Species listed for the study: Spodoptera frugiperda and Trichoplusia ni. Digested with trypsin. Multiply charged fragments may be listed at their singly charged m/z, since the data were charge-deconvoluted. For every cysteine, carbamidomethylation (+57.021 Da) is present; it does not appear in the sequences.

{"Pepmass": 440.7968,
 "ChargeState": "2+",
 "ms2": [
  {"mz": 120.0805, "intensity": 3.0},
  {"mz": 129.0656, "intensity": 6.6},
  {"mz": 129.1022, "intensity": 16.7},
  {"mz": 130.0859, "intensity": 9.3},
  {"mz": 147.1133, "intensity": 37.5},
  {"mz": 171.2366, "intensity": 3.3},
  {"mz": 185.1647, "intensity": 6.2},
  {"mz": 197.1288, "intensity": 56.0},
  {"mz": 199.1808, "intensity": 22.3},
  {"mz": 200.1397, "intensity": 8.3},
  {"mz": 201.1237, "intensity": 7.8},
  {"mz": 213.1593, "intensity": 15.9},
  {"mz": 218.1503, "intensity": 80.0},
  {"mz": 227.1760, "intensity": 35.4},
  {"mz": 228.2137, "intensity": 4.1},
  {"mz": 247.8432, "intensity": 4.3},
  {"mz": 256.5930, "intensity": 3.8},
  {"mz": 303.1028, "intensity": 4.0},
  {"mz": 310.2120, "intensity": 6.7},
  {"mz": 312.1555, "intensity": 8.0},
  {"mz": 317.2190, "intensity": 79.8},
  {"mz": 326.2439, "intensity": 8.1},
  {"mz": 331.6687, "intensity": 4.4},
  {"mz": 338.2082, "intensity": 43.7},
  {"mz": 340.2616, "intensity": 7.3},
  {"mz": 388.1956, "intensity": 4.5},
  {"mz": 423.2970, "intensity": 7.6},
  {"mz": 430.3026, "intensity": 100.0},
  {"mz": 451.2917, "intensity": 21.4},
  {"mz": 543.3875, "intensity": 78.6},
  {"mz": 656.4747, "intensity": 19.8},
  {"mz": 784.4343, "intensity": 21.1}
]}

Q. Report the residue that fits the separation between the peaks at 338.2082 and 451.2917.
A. Gap of 113.0835 observed, consistent with residue mass 113.0841 for leucine or isoleucine (L/I).

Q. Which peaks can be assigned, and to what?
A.
y1 +K	147.1133
y2 +A	218.1503
y3 +V	317.2190
y4 +L	430.3026
y5 +L	543.3875
y6 +L	656.4747
b3 +(pyro)-QIL	338.2082
b4 +L	451.2917
y1-H2O	129.1022
y1-NH3	130.0859
y2-H2O	200.1397
y2-NH3	201.1237
a2	197.1288
a3	310.2120
a4	423.2970
internal LV-CO	185.1647
internal IL-CO	199.1808
internal LV	213.1593
internal IL	227.1760
internal LLV	326.2439
internal ILL	340.2616

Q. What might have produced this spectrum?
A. (pyro)-QILLLVAK (0.99)

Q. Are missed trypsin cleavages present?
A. None.